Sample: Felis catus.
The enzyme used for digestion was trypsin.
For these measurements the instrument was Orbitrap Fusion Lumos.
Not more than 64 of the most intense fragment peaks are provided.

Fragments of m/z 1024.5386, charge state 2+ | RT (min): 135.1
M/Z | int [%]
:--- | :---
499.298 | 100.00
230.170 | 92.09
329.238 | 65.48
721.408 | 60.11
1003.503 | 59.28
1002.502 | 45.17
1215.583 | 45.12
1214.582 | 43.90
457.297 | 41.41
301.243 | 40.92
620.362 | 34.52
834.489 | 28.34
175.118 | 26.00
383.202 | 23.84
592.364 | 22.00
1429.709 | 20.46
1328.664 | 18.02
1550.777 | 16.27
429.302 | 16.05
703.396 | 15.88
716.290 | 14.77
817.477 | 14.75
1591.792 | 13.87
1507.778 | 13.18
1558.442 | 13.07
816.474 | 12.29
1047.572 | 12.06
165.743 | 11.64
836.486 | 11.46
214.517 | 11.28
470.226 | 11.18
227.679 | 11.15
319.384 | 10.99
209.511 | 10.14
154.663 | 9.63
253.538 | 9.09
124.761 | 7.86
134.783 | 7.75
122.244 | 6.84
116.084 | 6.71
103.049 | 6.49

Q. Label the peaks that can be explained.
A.
ion	m/z
y1	175.118
whole tag	230.170
a1	301.243
b1	329.238
y4-NH3	383.202
a2	429.302
b2	457.297
y5	499.298
a3	592.364
b3	620.362
b4-H2O	703.396
b4	721.408
b5-H2O	816.474
b5	834.489
y10	1002.502
y12	1214.582
y12 13C	1215.583

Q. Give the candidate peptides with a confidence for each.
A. [+229.1629]-VQYTLPDGSMLDVGPAR
Reliability: 0.99

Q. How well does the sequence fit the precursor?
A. Error in ppm: +0.7 (calculated m/z 1024.5378).

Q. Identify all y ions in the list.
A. y1, y5, y10 and y12.